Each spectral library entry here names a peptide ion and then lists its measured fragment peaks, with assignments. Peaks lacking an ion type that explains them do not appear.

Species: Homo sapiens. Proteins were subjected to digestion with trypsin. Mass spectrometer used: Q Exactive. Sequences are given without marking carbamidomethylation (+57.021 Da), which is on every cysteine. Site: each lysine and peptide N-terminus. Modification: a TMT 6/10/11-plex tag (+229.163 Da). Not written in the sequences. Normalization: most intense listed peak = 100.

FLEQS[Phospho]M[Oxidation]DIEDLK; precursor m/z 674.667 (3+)
```
120.08 [25] <imm. F>
230.17 [76] <cleaved tag>
349.24 [13] <a1>
376.27 [84] <y1>
377.24 [46] <b1>
462.33 [8] <a2>
489.36 [71] <y2>
490.32 [56] <b2>
591.37 [19] <a3>
604.39 [47] <y3>
619.36 [100] <b3>
715.42 [20] <y4-H2O>
729.41 [7] <b4-H2O>
733.43 [65] <y4>
747.42 [37] <b4>
816.44 [16] <b5-H3PO4>
846.51 [8] <y5>
1078.51 [11] <b7-H3PO4>
```
Assignment confidence: secure

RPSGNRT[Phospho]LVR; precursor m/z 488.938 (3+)
```
112.09 [31] <imm. R-NH3>
157.11 [10] <y1-H2O>
158.09 [26] <y1-NH3>
175.12 [100] <y1>
230.17 [28] <cleaved tag>
257.16 [10] <y2-NH3>
274.19 [11] <y2>
371.22 [8] <b5++>
386.27 [12] <b1>
387.27 [35] <y3>
440.75 [16] <b6-NH3++>
449.26 [10] <b6++>
456.28 [85] <precursor-H3PO4+++>
456.61 [93] <precursor-H3PO4+++ M+1>
470.31 [29] <y4-H3PO4>
490.78 [20] <b7-H3PO4++>
491.28 [44] <y9-H3PO4++>
610.35 [11] <b4-NH3>
741.42 [13] <b5>
```
Assignment confidence: secure

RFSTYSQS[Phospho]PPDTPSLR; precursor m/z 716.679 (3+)
```
112.09 [10] <imm. R-NH3>
136.08 [35] <imm. Y>
158.09 [8] <y1-NH3>
167.08 [19] <internal-PS-H2O>
175.12 [43] <y1>
185.09 [9] <internal-PS>
213.09 [7] <internal-PD>
230.17 [48] <cleaved tag>
310.14 [7] <internal-PPD>
386.27 [7] <b1>
441.74 [8] <y8++>
442.74 [9] <b5++>
455.26 [16] <y4-NH3>
472.29 [25] <y4>
477.26 [10] <b6-H2O++>
486.26 [12] <b6++>
516.31 [8] <b2-NH3>
550.29 [11] <b7++>
573.33 [100] <y5>
584.80 [38] <b8-H3PO4++>
603.35 [11] <b3-NH3>
688.36 [19] <y6>
704.39 [21] <b4-NH3>
739.36 [12] <b11-H3PO4++>
767.40 [8] <y7-H2O>
785.41 [61] <y7>
856.49 [15] <a5>
867.45 [12] <b5-NH3>
882.46 [32] <y8>
884.48 [12] <b5>
943.52 [16] <a6>
953.50 [9] <b6-H2O>
954.49 [8] <b6-NH3>
971.51 [14] <b6>
1099.57 [9] <b7>
1168.59 [13] <b8-H3PO4>
```
Assignment confidence: secure

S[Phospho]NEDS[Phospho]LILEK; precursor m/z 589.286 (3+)
```
230.17 [43] <cleaved tag>
376.27 [86] <y1>
413.23 [17] <b2-H3PO4>
487.31 [15] <y2-H2O>
505.32 [93] <y2>
542.28 [13] <b3-H3PO4>
618.40 [100] <y3>
640.25 [24] <b3>
657.30 [18] <b4-H3PO4>
731.48 [11] <y4>
755.28 [17] <b4>
824.30 [55] <b5-H3PO4>
937.38 [31] <b6-H3PO4>
```
Assignment confidence: secure